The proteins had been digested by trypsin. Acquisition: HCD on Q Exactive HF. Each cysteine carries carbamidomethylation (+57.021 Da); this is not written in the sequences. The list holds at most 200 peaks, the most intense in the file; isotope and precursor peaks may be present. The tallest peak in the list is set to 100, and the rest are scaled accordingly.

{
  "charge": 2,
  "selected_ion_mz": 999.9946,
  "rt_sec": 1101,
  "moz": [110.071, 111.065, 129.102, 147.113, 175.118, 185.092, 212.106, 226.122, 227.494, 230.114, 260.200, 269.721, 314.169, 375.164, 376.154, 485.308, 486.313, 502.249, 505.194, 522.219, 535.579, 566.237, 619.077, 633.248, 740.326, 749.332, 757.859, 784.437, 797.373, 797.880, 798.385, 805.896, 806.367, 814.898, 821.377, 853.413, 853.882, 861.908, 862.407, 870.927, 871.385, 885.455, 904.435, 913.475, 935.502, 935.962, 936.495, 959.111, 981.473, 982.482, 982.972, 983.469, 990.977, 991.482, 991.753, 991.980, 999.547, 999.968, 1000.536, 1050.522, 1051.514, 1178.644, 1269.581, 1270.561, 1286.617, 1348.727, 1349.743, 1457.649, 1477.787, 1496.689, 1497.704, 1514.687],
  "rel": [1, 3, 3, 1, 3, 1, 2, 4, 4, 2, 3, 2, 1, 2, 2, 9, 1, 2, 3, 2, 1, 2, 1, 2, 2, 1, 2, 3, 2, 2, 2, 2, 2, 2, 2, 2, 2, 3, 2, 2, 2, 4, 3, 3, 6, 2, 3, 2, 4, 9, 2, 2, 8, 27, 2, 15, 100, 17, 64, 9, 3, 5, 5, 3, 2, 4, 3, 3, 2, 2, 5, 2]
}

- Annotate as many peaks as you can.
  {"147.11": "y1 +K", "260.20": "y2 +L", "485.31": "y4 +PQ", "784.44": "y7 +ANN", "913.48": "y8 +E", "1050.52": "y9 +H", "1178.64": "y10 +K", "1348.73": "y12 +GL", "1477.79": "y13 +E", "885.46": "y15^2 +YE", "935.96": "y16^2 +T", "230.11": "b2 +QT", "522.22": "b4 +YE", "821.38": "b7 +EGL", "1286.62": "b11", "1514.69": "b13 +NN", "757.86": "b13^2", "806.37": "b14^2 +P", "129.10": "y1-H2O", "212.11": "b2-H2O", "375.16": "b3-H2O", "376.15": "b3-NH3", "505.19": "b4-NH3", "633.25": "b5-H2O", "1269.58": "b11-NH3", "1496.69": "b13-H2O", "749.33": "b13-NH3^2", "797.37": "b14-H2O^2", "861.91": "b15-NH3^2", "990.98": "precursor-H2O^2", "991.48": "precursor-NH3^2", "110.07": "immonium H", "486.31": "y4 iso1", "797.88": "b14-H2O^2 iso1", "798.39": "b14-H2O^2 iso2", "862.41": "b15-NH3^2 iso1", "991.98": "precursor-NH3^2 iso1"}

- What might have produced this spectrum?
  QTYEEGLKHEANNPQLK
ID confidence: confident
Other possibilities: none in contention

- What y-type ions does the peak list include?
  y1, y2, y4, y7, y8, y9, y10, y12, y13, y15 and y16.

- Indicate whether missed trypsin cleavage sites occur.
  1: after K8.

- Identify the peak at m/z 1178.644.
  The signal at m/z 1178.644 corresponds to y10, namely the last 10 residues (KHEANNPQLK), charge 1+.

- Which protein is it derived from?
  Stress-induced-phosphoprotein 1 (STIP1, Q3ZBZ8), residues 93 to 109 (shared; other genes: 1).